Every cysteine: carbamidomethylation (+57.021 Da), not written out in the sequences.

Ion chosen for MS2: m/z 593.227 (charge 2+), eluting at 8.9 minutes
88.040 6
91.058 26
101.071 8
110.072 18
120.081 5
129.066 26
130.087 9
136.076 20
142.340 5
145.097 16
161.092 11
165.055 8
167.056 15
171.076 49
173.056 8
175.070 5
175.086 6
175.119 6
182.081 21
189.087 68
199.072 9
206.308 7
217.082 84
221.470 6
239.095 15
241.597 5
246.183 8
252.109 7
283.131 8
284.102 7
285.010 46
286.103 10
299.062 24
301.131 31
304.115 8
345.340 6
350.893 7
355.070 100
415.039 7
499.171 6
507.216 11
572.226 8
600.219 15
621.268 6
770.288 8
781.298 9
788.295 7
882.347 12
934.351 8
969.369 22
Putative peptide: TDSTCNHSTY, very high
Chemical formula: C46H68N14O21S
Bonds covered: 7 of 9
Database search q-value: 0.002
Specificity: one end was not made by the enzyme
Order not shown by the fragments: T1-D2, H7-S8
Peak assignments: 88.040 -> immonium D, 110.072 -> immonium H, 136.076 -> immonium Y, 182.081 -> y1+, 189.087 -> a2+, 199.072 -> b2-H2O+, 217.082 -> b2+, 283.131 -> y2+, 286.103 -> b3-H2O+, 304.115 -> b3+, 499.171 -> internal-CNHS, 507.216 -> y4+, 621.268 -> y5+, 781.298 -> y6+, 882.347 -> y7+, 969.369 -> y8+

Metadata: Cleaved with trypsin. Acquired with HCD fragmentation.